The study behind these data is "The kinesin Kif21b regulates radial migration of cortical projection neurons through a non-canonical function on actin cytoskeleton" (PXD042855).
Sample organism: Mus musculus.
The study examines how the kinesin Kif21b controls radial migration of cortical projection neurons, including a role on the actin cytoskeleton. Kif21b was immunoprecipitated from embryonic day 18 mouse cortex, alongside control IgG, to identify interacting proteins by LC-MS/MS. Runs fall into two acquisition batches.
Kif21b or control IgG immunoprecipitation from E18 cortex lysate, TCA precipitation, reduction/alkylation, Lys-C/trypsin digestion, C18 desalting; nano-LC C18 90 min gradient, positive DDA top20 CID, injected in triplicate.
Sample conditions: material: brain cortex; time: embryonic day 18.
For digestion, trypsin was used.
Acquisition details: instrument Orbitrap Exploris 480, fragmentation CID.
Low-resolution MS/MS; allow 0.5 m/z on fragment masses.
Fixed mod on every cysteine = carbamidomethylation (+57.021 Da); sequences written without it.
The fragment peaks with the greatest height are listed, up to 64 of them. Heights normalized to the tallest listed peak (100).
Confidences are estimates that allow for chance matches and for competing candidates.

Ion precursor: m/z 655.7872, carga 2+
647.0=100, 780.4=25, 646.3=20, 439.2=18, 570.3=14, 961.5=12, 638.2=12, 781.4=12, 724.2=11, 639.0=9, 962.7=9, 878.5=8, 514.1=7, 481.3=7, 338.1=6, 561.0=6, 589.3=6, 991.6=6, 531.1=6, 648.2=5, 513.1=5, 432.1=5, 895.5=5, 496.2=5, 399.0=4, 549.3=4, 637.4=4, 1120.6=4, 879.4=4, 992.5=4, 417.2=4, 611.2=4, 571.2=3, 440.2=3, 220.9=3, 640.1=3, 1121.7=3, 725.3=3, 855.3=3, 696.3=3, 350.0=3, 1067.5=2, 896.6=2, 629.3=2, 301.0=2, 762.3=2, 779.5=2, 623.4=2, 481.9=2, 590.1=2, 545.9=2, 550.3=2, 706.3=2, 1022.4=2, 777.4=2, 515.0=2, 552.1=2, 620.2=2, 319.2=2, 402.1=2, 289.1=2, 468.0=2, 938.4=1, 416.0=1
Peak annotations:
| m/z | ion |
|---|---|
| 338.1 | y2 |
| 439.2 | y3 |
| 570.3 | y4 |
| 780.4 | y6 |
| 895.5 | y7 |
| 1067.5 | y9 |
| 301.0 | b3 |
| 531.1 | b5 |
| 762.3 | y6-H2O |
| 399.0 | b4-NH3 |
| 513.1 | b5-H2O |
| 514.1 | b5-NH3 |
| 611.2 | b6-NH3 |
| 724.2 | b7-NH3 |
| 855.3 | b8-NH3 |
| 647.0 | prec-H2O 2+ |
| 440.2 | y3 M+1 |
| 515.0 | b5-NH3 M+1 |
| 571.2 | y4 M+1 |
| 725.3 | b7-NH3 M+1 |
| 781.4 | y6 M+1 |
| 896.6 | y7 M+1 |
What it could be:
#1 QN(+0.98)GDDPLMTYR	98%
Modified residues: deamidation on N2; Theoretical neutral mass: 1309.5609 Da; Precursor error: -0.8 ppm; Bond coverage: 7 of 10; Residues whose order the peaks leave open: Q1-N2, P6-L7, Y10-R11